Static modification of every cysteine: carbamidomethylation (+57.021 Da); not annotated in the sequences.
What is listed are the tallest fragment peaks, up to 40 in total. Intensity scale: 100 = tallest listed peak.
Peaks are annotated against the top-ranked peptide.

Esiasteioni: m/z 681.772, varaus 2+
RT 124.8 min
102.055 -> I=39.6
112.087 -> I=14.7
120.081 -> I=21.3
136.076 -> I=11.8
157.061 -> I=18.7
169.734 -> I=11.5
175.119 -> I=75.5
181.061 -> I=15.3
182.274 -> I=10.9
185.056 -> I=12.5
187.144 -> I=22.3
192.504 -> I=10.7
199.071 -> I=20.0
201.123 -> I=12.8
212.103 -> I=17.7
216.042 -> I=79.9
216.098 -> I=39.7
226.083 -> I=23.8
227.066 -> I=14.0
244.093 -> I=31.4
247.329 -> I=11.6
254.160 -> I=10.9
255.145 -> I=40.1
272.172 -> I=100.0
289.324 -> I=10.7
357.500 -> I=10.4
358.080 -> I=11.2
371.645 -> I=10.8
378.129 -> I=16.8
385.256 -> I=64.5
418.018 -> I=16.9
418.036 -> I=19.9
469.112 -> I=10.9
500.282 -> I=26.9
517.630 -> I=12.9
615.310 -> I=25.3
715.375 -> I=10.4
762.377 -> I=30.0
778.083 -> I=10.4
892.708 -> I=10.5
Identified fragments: 102.055 immonium E; 112.087 immonium R-NH3; 120.081 immonium F; 136.076 immonium Y; 175.119 y1; 216.042 immonium Y(ph); 216.098 a2; 226.083 b2-H2O; 227.066 b2-NH3; 244.093 b2; 254.160 y2-H2O; 255.145 y2-NH3; 272.172 y2; 358.080 internal-NY(+79.97); 378.129 internal-FDD; 385.256 y3; 500.282 y4; 615.310 y5; 762.377 y6
Rank 1: NENY(+79.97)FDDIPR
ID confidence: confident
Could also be: none in contention
PTMs: phosphorylation on Y4
Calculated monoisotopic mass: 1361.5289 Da
Explained intensity: 70%
Backbone bonds with an ion: 7 of 9
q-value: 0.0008
Source protein: Ankyrin repeat and sterile alpha motif domain-containing protein 1B (Anks1b, Q8BIZ1)
Residues whose order the peaks leave open: N1-E2, N3-Y4

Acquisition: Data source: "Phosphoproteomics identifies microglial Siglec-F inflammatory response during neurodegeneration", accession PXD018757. The biological material was derived from Mus musculus. The sample: method: TMT labelled, phosphopeptide enrichment, LC-MS/MS; extract: phosphotyrosine enrichment. Digestion enzyme: trypsin. Fragmentation used: HCD.